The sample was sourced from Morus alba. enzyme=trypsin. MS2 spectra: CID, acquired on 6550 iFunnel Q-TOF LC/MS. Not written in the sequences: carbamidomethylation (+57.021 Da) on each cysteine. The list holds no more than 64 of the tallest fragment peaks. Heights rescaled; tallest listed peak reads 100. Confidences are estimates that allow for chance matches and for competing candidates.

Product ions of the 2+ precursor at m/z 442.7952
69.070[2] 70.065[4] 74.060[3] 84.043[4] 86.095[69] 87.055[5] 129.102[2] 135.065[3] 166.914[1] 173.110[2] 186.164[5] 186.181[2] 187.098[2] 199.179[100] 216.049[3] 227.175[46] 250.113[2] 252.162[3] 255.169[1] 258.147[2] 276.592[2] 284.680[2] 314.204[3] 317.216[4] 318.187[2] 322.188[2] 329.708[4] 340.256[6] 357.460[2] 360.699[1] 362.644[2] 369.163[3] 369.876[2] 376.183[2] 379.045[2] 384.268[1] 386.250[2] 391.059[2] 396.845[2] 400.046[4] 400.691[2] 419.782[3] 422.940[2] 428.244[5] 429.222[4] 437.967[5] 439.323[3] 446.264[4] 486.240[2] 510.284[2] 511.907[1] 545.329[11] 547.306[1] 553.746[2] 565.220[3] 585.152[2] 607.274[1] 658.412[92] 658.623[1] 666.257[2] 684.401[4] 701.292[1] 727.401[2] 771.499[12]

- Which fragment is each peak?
  199.18 is a2, 658.41 is y6, 86.10 is Imm-L/I, 227.18 is b2, 771.50 is y7, 545.33 is y5, 340.26 is b3, 428.24 is y4-H2O, 446.26 is y4, 329.71 is y6²⁺, 84.04 is Imm-E-H2O, 317.22 is y3, 439.32 is b4, 129.10 is y1-H2O, 386.25 is y7²⁺

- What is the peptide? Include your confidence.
  IILVEGLK - strong

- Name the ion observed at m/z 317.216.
  The signal at m/z 317.216 is annotated y3: the last 3 residues (GLK), charge 1+.

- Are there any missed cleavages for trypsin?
  Missed cleavages: none.

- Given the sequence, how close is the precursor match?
  The expected m/z is 442.7944, making the error +1.8 ppm.